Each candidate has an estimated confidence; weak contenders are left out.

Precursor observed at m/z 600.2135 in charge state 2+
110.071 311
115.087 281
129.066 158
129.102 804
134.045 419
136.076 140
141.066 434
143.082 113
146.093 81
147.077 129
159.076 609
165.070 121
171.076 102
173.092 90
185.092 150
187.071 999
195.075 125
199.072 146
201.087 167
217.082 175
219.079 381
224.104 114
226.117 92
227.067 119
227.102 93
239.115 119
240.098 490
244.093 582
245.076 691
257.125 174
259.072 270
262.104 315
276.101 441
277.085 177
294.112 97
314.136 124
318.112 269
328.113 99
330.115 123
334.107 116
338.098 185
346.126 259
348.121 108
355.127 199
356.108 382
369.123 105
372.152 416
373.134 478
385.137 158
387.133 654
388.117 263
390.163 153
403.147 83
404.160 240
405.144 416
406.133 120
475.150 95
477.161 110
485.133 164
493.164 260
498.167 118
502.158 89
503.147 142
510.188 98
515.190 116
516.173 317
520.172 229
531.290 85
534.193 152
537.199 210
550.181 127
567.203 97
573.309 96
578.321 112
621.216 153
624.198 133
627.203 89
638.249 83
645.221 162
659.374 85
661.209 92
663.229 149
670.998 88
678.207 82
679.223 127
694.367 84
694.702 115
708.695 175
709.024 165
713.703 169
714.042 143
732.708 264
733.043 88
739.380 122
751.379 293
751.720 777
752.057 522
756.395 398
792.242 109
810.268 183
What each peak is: y1 +D = 134.045; y2 +Q = 262.104; y3 +Q = 390.163; y4 +M[+15.9949] = 537.199; b2 +AD = 187.071; b3 +M = 318.112; b4 +S = 405.144; b5 +E = 534.193; b6 +E = 663.229; b7 +M[+15.9949] = 810.268; y2-18 = 244.093; y2-17 = 245.076; y3-18 = 372.152; y3-17 = 373.134; y4-17 = 520.172; b4-18 = 387.133; b5-18 = 516.173; b6-18 = 645.221; a2 = 159.076; int(SEE-18) = 328.113; int(MSE-18) = 330.115; int(DMS) = 334.107; int(SEE) = 346.126; int(MSE) = 348.121; int(M[+15.9949]QQ) = 404.160; int(SEEM[+15.9949]) = 493.164
Assignment: ADMSEEM[+15.9949]QQD (prob. 99%)
Mods: oxidation on M7
Calculated monoisotopic mass: 1198.4118 Da
Mass error: +0.5 ppm
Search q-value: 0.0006
Source protein: Dynein light chain 1, cytoplasmic (DYNLL1, P63167)
Observed mass: 1198.412 Da

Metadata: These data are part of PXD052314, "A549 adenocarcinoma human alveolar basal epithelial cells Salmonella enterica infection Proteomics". The study covers Escherichia coli and Homo sapiens. Sample conditions: strain: A549; material: cells. No digest: the peptides were measured without adding a protease. Fragment spectra were generated by HCD and measured on Orbitrap Exploris 480.